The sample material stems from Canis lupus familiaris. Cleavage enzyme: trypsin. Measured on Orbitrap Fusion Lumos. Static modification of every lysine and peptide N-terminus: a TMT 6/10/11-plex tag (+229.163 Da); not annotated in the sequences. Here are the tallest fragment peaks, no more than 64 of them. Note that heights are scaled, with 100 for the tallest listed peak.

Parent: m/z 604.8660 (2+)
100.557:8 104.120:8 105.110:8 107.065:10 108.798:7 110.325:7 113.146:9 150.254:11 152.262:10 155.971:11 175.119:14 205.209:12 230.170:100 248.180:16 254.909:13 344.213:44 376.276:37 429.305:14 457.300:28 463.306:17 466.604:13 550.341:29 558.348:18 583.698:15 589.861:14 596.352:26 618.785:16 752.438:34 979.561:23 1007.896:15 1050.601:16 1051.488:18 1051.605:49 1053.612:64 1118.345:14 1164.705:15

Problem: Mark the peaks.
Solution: 376.276 y1 +K, 463.306 y2 +S, 550.341 y3 +S, 752.438 y5 +TT, 344.213 b1 +N, 457.300 b2 +L, 558.348 b3 +T, 429.305 a2, 596.352 parent-NH3++, 230.170 tag ion

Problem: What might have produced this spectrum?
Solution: NLTTSSK
ID confidence: very strong, 98%

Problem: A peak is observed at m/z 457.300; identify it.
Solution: That's b2 at m/z 457.300, in other words the first 2 residues (NL), charge 1+.

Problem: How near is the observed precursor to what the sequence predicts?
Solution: Error in ppm: -0.3 (calculated m/z 604.8662).

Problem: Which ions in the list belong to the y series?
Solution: y1, y2, y3 and y5.